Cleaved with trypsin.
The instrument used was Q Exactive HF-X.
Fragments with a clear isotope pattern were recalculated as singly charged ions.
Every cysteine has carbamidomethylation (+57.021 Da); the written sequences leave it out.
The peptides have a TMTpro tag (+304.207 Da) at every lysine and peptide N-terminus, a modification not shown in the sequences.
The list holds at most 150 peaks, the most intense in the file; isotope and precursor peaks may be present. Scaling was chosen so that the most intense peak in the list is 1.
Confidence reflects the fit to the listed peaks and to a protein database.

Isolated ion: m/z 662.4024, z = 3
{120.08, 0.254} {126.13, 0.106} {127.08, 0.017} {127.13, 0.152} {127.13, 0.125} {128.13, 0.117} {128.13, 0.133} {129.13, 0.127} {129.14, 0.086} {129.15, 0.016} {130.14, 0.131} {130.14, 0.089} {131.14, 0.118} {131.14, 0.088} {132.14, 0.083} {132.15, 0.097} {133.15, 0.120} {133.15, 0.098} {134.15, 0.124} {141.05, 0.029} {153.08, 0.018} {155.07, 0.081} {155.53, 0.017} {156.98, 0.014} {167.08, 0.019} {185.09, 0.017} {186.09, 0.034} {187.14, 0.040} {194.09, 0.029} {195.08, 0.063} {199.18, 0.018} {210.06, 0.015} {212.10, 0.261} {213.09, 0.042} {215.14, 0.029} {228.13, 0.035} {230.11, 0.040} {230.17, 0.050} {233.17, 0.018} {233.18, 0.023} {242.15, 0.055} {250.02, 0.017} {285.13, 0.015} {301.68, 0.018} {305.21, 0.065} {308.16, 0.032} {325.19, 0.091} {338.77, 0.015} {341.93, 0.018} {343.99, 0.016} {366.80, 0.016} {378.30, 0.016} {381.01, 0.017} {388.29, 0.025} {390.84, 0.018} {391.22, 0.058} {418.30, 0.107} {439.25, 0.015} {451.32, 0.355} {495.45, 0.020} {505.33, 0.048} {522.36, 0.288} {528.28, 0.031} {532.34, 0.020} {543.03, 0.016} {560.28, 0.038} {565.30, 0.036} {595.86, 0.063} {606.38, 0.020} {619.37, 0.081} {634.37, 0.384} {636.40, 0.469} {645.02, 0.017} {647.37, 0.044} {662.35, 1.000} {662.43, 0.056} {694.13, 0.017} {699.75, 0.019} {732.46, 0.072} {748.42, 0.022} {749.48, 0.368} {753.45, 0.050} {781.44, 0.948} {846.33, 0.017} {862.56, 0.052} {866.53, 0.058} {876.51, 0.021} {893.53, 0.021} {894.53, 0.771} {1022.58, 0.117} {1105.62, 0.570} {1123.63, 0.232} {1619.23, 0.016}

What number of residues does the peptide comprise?
Residues: 12.

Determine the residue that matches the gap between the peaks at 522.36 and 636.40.
The residue matching the gap of 114.04 is asparagine (N), residue mass 114.04.

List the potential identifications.
ISEFLQTIINAK - very high, 99%

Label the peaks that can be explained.
b4 781.44 | b5 894.53 | b7-H2O 1105.62 | y3 636.40 | b3 634.37 | y4 749.48 | y1 451.32 | y2 522.36 | QT-H2O internal 212.10 | imm. F 120.08 | b7 1123.63 | reporter 127.13 | reporter 128.13 | reporter 130.14 | reporter 129.13 | reporter 127.13 | reporter 134.15 | reporter 133.15 | reporter 131.14 | reporter 128.13 | b6 1022.58 | b1 418.30 | reporter 126.13 | reporter 133.15 | reporter 132.15 | reporter 130.14 | reporter 131.14 | reporter 129.14 | reporter 132.14 | y3-NH3 619.37 | y4-NH3 732.46 | whole tag 305.21 | a5 866.53 | LQ internal 242.15 | y5 862.56 | a4 753.45 | b2 505.33 | QT internal 230.11 | TI-CO internal 187.14 | IN internal 228.13 | NA internal 186.09 | TI internal 215.14 | b5-H2O 876.51 | a3 606.38

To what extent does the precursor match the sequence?
Calculation gives m/z 662.4024, hence an error of 0.0 ppm.

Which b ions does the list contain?
b1, b2, b3, b4, b5, b6 and b7.

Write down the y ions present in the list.
y1, y2, y3, y4 and y5.